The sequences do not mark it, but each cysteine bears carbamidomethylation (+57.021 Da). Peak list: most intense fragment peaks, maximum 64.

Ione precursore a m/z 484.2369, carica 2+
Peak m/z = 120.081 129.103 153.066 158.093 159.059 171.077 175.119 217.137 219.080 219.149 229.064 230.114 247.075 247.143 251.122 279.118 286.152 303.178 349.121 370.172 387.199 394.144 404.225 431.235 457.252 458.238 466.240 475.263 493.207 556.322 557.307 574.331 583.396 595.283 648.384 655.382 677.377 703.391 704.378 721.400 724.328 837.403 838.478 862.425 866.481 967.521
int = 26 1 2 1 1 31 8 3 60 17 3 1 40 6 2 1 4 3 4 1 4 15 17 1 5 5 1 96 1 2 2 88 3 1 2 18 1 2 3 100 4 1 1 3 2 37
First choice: DMFVATQR
Conf.: 0.99
Modified residues: none
Monoisotopic mass: 966.4593 Da
Cleavages seen: 6 of 7
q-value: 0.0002
Neutral mass: 966.459 Da
Order not fixed by the main ion series: D1-M2
Fragment annotation:
* 120.081 = Imm-F
* 158.093 = y1-17
* 175.119 = y1
* 219.080 = a2
* 219.149 = internal-FV-28
* 229.064 = b2-18
* 230.114 = internal-TQ
* 247.075 = b2
* 247.143 = internal-FV
* 251.122 = internal-MF-28
* 279.118 = internal-MF
* 286.152 = y2-17
* 303.178 = y2
* 387.199 = y3-17
* 394.144 = b3
* 404.225 = y3
* 457.252 = y4-18
* 458.238 = y4-17
* 475.263 = y4
* 493.207 = b4
* 556.322 = y5-18
* 557.307 = y5-17
* 574.331 = y5
* 703.391 = y6-18
* 704.378 = y6-17
* 721.400 = y6

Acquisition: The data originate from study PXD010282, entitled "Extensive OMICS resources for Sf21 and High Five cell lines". The study's record names Spodoptera frugiperda and Trichoplusia ni. Experimental condition: strain: High Five; material: cells; extract: tryptic peptides, high pH reversed-phase prefractionated; method: MaxQuant Andromeda peak list, HCD FTMS. Proteins were subjected to digestion with trypsin. Processing: isotope clusters collapsed and converted to charge 1; other peaks left as measured.